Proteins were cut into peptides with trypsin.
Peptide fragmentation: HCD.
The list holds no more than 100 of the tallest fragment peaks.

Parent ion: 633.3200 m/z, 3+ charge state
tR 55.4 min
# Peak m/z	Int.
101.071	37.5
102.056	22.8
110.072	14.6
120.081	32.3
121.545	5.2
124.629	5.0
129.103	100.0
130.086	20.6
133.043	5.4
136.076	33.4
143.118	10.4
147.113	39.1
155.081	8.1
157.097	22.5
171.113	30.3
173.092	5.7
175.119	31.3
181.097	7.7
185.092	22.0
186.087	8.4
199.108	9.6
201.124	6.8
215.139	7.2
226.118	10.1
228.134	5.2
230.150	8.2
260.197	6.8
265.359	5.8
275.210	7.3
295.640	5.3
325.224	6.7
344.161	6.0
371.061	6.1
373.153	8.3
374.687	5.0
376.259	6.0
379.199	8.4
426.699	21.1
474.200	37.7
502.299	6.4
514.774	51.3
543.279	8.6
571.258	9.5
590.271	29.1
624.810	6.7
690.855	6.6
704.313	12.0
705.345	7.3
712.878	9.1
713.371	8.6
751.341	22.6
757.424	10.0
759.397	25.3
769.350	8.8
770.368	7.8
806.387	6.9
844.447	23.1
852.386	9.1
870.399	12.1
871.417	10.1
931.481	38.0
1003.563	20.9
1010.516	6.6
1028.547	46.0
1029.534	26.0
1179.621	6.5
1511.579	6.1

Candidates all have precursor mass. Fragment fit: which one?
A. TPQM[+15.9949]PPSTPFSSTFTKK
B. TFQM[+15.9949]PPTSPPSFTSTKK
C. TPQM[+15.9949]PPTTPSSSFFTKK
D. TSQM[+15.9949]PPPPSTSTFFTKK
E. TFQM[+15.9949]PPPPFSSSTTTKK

Best fit: C
Matched fragment ions of the b and y series: 7 for A, 3 for B, 14 for C, 4 for D and 3 for E.

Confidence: 98%
Annotation: 101.071: imm Q, 120.081: imm F, 129.103: y1-H2O, 130.086: y1-NH3, 147.113: y1, 157.097: PS-CO internal, 171.113: a2, 181.097: b2-H2O, 185.092: PS internal, 199.108: b2, 226.118: PQ internal, 230.150: TK internal, 275.210: y2, 373.153: PQM[+15.9949] internal, 376.259: y3, 474.200: b4, 514.774: y9++, 571.258: b5, 712.878: y13++, 751.341: b7-H2O, 757.424: y6, 769.350: b7, 844.447: y7, 852.386: b8-H2O, 870.399: b8, 931.481: y8, 1010.516: y9-H2O, 1028.547: y9